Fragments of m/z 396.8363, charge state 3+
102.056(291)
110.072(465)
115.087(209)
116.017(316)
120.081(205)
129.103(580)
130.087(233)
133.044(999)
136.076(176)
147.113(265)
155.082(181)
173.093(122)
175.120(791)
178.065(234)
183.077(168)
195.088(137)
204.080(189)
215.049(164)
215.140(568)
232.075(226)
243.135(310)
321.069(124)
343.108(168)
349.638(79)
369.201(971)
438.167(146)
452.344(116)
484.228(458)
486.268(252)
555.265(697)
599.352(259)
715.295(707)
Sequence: LEAC(cam)C(cam)ADGHR (prob. 99%)
Formula: C45H73N17O17S2; Share of listed intensity explained: 66%; Protein match: Fibulin-1 (FBLN1, A0A3Q2GXX5); Precursor neutral mass: 1187.487 Da; Order not shown by the fragments: L1-E2, G8-H9
Ions assigned:
immonium E: 102.056
immonium H: 110.072
immonium C(cam): 133.044
y1: 175.120
int GH: 195.088
int AC(cam)-28: 204.080
a2: 215.140
int AC(cam): 232.075
b2: 243.135
int C(cam)C(cam): 321.069
y6-17^2+: 349.638
y3: 369.201
y7^2+: 438.167
y4: 484.228
y5: 555.265
y6: 715.295

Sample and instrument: The specimen is from Equus caballus. For digestion, trypsin was used. Instrument for these spectra: Q Exactive.